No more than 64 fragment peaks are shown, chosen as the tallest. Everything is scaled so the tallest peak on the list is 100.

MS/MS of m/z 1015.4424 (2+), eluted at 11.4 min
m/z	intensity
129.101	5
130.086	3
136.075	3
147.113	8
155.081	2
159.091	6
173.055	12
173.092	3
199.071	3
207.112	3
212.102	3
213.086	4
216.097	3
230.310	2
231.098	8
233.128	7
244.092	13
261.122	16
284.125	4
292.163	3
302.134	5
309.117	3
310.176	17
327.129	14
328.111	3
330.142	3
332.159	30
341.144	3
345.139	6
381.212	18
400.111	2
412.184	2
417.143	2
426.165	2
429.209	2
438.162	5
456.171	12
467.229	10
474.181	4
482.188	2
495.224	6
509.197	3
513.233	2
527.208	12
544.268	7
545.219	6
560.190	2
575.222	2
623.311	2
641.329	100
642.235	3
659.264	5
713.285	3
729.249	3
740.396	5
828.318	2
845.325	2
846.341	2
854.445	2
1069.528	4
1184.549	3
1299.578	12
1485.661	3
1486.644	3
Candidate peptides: {"DGATEAWDDSQNVPYAYK": "99%"}
Modified residues: none
Formula: C89H124N22O33
Calculated mass: 2028.8701 Da
Intensity explained: 82%
Backbone bonds with an ion: 14 of 17
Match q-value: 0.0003
Observed mass: 2028.870 Da
Order not fixed by the main ion series: D1-G2, S10-Q11, P14-Y15
Fragment assignments:
  129.101 y1-H2O
  130.086 y1-NH3
  136.075 Y immonium
  147.113 y1
  155.081 internal AT-H2O
  159.091 W immonium
  173.055 b2
  173.092 internal AT
  213.086 internal TE-H2O
  216.097 a3
  231.098 internal TE
  233.128 internal PY-CO
  244.092 b3
  261.122 internal PY
  284.125 internal ATE-H2O
  292.163 y2-H2O
  302.134 internal ATE
  310.176 y2
  327.129 b4-H2O
  330.142 internal SQN
  332.159 internal PYA
  345.139 b4
  381.212 y3
  429.209 internal SQNV
  456.171 b5-H2O
  474.181 b5
  495.224 internal PYAY
  527.208 b6-H2O
  545.219 b6
  641.329 y5
  713.285 b7-H2O
  740.396 y6
  828.318 b8-H2O
  854.445 y7
  1069.528 y9
  1184.549 y10
  1299.578 y11
  1485.661 y12

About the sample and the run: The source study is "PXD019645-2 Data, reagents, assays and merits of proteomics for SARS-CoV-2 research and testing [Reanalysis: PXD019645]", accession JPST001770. Digestion of the proteins employed trypsin. Analysis was carried out on Orbitrap Fusion Lumos.